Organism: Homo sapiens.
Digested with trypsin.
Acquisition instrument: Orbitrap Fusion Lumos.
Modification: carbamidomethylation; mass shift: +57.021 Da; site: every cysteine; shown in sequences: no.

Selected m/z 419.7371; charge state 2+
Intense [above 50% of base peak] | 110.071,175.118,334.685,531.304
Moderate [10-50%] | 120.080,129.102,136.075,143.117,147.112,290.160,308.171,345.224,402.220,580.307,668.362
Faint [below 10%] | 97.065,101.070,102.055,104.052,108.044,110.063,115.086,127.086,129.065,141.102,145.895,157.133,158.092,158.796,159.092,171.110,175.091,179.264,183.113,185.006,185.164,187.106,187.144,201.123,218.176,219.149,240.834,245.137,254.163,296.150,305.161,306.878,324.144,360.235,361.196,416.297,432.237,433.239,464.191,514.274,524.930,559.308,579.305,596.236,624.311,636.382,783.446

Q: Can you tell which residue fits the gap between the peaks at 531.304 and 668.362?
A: For a gap of 137.058, the match is histidine (H), with residue mass 137.059.

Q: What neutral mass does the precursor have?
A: A neutral mass of 837.460 Da follows from (m/z − 1.00728) × 2.

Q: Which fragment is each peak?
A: [(110.071, "Imm-H"), (143.117, "a2"), (158.092, "y1-NH3"), (159.092, "Imm-W"), (171.110, "b2"), (175.118, "y1"), (290.160, "b3-H2O"), (296.150, "internal-HW-CO"), (308.171, "b3"), (324.144, "internal-HW"), (334.685, "y5^2+"), (345.224, "y3"), (514.274, "y4-NH3"), (531.304, "y4"), (668.362, "y5")]

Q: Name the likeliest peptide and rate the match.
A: GLHWGLR
ID confidence: 0.95

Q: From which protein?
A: TLC domain-containing protein 2 (TLCD2, A6NGC4), residues 18 to 24.